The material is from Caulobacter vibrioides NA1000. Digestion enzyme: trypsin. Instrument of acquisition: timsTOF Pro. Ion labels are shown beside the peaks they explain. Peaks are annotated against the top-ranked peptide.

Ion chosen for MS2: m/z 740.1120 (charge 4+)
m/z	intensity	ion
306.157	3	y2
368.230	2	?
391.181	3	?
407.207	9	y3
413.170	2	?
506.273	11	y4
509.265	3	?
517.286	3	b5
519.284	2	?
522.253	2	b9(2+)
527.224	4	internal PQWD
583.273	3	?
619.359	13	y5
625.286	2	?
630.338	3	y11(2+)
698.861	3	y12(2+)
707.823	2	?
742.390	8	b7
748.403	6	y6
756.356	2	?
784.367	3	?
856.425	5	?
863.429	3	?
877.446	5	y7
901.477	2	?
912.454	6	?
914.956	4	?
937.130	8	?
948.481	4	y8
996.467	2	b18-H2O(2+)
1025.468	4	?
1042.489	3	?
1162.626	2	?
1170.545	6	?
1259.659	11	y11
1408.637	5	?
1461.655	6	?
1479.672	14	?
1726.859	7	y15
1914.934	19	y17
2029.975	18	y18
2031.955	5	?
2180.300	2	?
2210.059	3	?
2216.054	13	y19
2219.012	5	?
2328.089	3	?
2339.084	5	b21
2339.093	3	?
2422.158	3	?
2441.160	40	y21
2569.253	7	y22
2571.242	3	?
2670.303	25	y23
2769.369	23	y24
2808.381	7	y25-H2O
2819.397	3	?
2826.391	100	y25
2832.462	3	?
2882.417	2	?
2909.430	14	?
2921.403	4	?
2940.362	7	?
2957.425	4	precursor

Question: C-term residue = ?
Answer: R (arginine).

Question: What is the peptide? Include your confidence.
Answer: MGVTKPQWDSTC[Carbamidomethyl]AVHPTLAEELVTMR (99%)